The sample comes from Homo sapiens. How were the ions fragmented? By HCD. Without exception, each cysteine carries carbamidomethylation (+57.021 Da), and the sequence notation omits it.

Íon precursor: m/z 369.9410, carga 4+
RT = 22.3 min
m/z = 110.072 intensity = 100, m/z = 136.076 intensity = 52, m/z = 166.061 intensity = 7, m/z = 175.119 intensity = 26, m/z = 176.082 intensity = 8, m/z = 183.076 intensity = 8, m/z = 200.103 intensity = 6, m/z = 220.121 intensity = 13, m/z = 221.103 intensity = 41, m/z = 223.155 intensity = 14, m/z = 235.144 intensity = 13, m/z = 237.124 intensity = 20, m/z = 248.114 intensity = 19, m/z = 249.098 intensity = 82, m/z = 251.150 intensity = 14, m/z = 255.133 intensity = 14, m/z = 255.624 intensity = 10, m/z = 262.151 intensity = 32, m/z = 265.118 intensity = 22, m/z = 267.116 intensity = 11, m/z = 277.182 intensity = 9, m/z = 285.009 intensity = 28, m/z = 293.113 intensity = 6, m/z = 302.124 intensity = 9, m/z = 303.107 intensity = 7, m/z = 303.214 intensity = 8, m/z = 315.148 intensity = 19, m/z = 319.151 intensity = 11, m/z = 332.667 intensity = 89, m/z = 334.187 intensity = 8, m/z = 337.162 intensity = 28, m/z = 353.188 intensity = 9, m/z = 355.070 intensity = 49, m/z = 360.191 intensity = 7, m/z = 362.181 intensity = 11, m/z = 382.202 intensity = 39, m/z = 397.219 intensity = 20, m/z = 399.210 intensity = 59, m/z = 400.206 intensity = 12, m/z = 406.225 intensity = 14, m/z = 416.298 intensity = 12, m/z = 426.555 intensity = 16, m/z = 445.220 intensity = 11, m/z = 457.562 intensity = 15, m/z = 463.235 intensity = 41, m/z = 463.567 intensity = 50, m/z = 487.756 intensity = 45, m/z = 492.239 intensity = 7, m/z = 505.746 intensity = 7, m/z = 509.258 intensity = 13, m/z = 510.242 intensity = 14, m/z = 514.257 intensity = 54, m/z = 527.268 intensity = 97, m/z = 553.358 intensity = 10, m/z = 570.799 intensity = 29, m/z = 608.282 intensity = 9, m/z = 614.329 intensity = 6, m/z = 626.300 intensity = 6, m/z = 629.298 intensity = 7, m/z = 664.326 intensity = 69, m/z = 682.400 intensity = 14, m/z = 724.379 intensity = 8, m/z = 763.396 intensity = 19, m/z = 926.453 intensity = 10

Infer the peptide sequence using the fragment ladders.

Precursor record: m/z 369.9410 | charge 4+ | neutral mass 1475.735 Da.

We read the y series from the C-terminus, starting from water plus a proton (19.018):
y1 175.119: +156.101 = R
y2 262.151: +87.032 = S
y3 399.210: +137.059 = H
y4 527.268: +128.058 = Q
y5 664.326: +137.058 = H
y6 763.396: +99.070 = V
y7 926.453: +163.057 = Y
Last y -> MH+ (whole peptide): 550.29 = an unread stretch

b series, reading in from the N-terminus, initial value a proton (1.007):
b2 200.103: +199.096 = possibly A + Q
b3 337.162: +137.059 = H

Across the two ladders, b 337.162 to the complement of y 926.453: 214.13 = possibly L/I + T

Putting the steps together: [199.096]H[214.13]YVHQHSR. This is not a full sequence.

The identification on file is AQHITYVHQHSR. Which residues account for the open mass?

AQ accounts for the 199.096 gap (calc. 199.096).
IT accounts for the 214.13 gap (calc. 214.132).
Whole peptide: calculated 1475.738 Da, measured 1475.735.

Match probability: 99%
Marked peaks: 110.072 is imm H; 136.076 is imm Y; 175.119 is y1+; 183.076 is b2-NH3+; 200.103 is b2+; 223.155 is int. HI-CO; 237.124 is int. TY-CO; 251.150 is int. HI; 255.624 is y4-NH3++; 262.151 is y2+; 265.118 is int. TY; 319.151 is b3-H2O+; 332.667 is y5++; 337.162 is b3+; 382.202 is y6++; 399.210 is y3+; 426.555 is y10+++; 505.746 is y8-NH3++; 509.258 is y4-H2O+; 510.242 is y4-NH3+; 514.257 is y8++; 527.268 is y4+; 570.799 is y9++; 664.326 is y5+; 763.396 is y6+; 926.453 is y7+